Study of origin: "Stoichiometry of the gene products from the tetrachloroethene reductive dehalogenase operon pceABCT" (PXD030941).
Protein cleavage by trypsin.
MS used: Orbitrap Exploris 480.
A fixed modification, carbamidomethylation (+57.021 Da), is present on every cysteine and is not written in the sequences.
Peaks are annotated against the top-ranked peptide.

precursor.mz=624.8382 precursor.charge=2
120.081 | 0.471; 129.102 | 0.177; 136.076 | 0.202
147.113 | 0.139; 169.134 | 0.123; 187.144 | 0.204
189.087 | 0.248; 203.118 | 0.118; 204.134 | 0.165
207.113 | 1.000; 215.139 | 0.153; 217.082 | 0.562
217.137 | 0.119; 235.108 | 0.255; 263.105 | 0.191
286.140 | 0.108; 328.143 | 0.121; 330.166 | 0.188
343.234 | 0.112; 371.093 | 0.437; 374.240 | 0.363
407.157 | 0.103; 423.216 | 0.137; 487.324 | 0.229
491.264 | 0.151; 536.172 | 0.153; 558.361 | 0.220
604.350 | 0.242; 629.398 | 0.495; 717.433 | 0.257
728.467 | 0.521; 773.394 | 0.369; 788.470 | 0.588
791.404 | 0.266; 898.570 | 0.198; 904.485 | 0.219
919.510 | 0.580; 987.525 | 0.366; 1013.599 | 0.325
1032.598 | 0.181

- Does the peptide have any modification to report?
  No modification to report.

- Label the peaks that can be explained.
  147.11 -> y1 +K, 491.26 -> y4 +CLA, 604.35 -> y5 +L, 717.43 -> y6 +I, 788.47 -> y7 +A, 919.51 -> y8 +M, 1032.60 -> y9 +I, 217.08 -> b2 +SE, 330.17 -> b3 +I, 129.10 -> y1-H2O, 189.09 -> a2

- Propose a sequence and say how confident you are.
  SEIMAILCLAK [0.99]

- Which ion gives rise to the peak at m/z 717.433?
  m/z: 717.433 | Ion: y6 | Description: the last 6 residues (ILCLAK), charge 1+

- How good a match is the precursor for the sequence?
  The m/z should be 624.8382 in theory, so the error is +0.1 ppm.

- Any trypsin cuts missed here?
  There are none.

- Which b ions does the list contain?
  b2 and b3.